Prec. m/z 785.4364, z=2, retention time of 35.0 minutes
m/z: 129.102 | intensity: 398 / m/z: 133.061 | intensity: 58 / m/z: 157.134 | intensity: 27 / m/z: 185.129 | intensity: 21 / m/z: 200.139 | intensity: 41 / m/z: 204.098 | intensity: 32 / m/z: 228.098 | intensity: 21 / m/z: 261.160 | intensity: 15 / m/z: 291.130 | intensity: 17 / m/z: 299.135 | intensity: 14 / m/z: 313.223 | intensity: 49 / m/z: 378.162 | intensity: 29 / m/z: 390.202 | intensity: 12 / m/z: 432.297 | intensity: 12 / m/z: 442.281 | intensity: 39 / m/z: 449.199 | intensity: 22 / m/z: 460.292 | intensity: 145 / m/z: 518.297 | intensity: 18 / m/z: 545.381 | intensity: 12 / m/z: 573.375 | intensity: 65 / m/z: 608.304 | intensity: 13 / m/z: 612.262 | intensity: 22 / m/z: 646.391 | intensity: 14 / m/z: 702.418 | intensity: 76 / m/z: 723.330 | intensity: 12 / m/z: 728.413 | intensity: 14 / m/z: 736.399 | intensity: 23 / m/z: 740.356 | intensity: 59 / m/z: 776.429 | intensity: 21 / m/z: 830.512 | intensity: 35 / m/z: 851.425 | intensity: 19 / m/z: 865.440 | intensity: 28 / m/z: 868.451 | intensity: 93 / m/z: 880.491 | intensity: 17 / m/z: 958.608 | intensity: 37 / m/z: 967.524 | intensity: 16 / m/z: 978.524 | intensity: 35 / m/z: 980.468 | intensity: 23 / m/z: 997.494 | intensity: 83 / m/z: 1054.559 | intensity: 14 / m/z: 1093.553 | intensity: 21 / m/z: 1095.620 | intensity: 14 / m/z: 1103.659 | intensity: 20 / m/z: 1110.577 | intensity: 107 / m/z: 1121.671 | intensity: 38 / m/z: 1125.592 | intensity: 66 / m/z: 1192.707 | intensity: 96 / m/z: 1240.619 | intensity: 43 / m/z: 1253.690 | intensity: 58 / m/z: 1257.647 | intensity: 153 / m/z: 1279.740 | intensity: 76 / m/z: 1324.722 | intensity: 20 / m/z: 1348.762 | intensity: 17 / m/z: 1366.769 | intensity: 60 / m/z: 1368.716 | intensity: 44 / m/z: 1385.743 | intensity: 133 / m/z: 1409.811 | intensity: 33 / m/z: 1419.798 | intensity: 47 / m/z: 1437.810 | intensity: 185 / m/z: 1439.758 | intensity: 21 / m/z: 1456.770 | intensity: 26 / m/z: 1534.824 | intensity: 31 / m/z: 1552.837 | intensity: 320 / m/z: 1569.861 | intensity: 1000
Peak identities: 133.061 is y1, 204.098 is y2, 291.130 is y3, 378.162 is y4, 449.199 is y5, 612.262 is y6, 740.356 is y7, 868.451 is y8, 997.494 is y9, 1110.577 is y10, 1257.647 is y11, 1385.743 is y12, 1456.770 is y13, 185.129 is b2, 313.223 is b3, 460.292 is b4, 573.375 is b5, 702.418 is b6, 830.512 is b7, 958.608 is b8, 1121.671 is b9, 1192.707 is b10, 1279.740 is b11, 1366.769 is b12, 1437.810 is b13, 723.330 is y7-NH3, 851.425 is y8-NH3, 980.468 is y9-NH3, 1093.553 is y10-NH3, 1240.619 is y11-NH3, 1368.716 is y12-NH3, 1439.758 is y13-NH3, 442.281 is b4-H2O, 1103.659 is b9-H2O, 1348.762 is b12-H2O, 1419.798 is b13-H2O, 157.134 is a2, 432.297 is a4, 545.381 is a5, 1409.811 is a13, 776.429 is p-H2O^2+, 1569.861 is p, 200.139 is AK internal, 261.160 is FL internal, 390.202 is FLE internal, 518.297 is KFLE internal
Potential peptides:
1. LAKFLEKKYASSAN (very high, 99%)
Calculated mass: 1568.8562 Da
Explained intensity: 74%
Cleavages seen: 13 of 13
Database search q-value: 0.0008
Protein's organism: Bos taurus
Measured neutral mass: 1568.858 Da
Order not shown by the fragments: none

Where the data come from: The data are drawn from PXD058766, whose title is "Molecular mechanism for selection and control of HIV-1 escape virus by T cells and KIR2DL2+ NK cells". Organisms in this study: Homo sapiens and Human immunodeficiency virus 1. Sample details: strain: CD4.221-C*12:02; material: B lymphoblastoid cells; treatment: HIV-1 NL4-3 PolV472A infection; genotype: virus Pol V472A mutant; time: 3 days post infection; extract: HLA class I peptides (W6/32 immunoprecipitation); fraction: odd fraction pool. The peptides went into the measurement without being digested by a protease. For these measurements the instrument was Q Exactive HF.